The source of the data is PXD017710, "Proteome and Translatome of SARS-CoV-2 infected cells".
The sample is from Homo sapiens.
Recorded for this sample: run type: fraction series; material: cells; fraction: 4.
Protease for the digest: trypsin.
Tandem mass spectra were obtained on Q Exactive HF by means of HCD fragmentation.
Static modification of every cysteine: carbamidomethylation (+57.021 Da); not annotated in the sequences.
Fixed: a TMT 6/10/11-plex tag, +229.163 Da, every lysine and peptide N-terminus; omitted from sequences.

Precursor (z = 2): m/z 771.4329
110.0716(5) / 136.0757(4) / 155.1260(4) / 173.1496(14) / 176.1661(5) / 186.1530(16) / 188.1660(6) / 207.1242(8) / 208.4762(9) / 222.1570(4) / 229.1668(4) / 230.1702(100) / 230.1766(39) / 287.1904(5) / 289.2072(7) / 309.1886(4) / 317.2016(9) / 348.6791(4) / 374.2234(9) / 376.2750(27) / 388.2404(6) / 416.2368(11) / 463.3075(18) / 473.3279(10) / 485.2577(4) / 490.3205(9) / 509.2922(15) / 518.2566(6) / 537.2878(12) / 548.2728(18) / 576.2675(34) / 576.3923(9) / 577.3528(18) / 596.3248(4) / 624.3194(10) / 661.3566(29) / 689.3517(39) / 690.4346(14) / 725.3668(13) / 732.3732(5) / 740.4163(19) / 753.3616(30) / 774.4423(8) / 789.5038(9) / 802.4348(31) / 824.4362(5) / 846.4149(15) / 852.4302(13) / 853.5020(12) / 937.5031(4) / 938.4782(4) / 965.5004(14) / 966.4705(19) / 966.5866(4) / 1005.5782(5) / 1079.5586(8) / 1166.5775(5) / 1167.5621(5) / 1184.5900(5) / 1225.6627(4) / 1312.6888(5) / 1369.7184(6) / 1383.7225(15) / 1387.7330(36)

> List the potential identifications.
1. SGYSEVNLSK (high)

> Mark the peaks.
136.0757 (Imm-Y), 230.1702 (tag ion), 289.2072 (a1), 317.2016 (b1), 374.2234 (b2), 376.2750 (y1), 463.3075 (y2), 509.2922 (a3), 537.2878 (b3), 576.3923 (y3), 596.3248 (a4), 624.3194 (b4), 690.4346 (y4), 725.3668 (a5), 753.3616 (b5), 789.5038 (y5), 824.4362 (a6), 852.4302 (b6), 938.4782 (a7), 966.4705 (b7), 1005.5782 (y7), 1079.5586 (b8), 1225.6627 (y9)

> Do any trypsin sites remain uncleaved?
None present.